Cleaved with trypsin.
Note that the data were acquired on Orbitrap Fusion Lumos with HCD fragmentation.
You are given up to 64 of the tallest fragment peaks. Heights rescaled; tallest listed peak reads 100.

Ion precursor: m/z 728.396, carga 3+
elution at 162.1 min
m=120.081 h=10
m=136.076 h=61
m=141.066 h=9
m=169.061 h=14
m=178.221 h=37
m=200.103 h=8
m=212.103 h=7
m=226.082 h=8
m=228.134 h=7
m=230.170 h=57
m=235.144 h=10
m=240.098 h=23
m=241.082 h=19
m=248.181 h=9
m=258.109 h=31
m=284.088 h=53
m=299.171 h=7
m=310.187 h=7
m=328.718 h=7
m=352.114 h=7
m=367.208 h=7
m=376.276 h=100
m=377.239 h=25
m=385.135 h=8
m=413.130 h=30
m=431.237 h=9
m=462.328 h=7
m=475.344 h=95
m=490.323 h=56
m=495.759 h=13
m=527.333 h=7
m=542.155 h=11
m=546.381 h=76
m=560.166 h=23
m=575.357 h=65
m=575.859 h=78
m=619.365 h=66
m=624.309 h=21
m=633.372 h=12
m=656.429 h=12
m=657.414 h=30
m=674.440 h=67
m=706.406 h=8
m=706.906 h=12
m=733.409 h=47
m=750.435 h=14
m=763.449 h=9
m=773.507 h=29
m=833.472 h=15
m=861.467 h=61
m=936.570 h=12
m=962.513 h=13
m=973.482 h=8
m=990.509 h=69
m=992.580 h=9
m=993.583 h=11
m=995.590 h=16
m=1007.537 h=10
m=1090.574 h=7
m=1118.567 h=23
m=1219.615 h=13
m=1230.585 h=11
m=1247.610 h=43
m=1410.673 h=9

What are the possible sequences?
{"(+229.16)-FLENQEQEYVQAVK(+229.16)": "high, 99%"}

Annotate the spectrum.
376.276 is y1, 475.344 is y2, 546.381 is y3, 990.509 is b6, 674.440 is y4, 619.365 is b3, 136.076 is Y immonium, 861.467 is b5, 230.170 is whole tag, 490.323 is b2, 733.409 is b4, 1247.610 is b8, 258.109 is int QE, 657.414 is y4-NH3, 773.507 is y5, 377.239 is b1, 240.098 is int QE-H2O, 1118.567 is b7, 833.472 is a5, 1219.615 is a8, 962.513 is a6, 936.570 is y6, 656.429 is y4-H2O, 1230.585 is b8-NH3, 120.081 is F immonium, 1410.673 is b9, 200.103 is int QA, 973.482 is b6-NH3, 228.134 is int VQ, 1090.574 is a7, 462.328 is a2, 299.171 is int VQA

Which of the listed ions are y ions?
y1, y2, y3, y4, y5 and y6.

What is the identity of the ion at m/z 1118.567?
m/z 1118.567, ion b7, the first 7 residues (FLENQEQ), charge 1+.

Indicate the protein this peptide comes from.
Annexin A1 (Anxa1, P10107), residues 13 to 26.

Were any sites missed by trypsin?
It has none.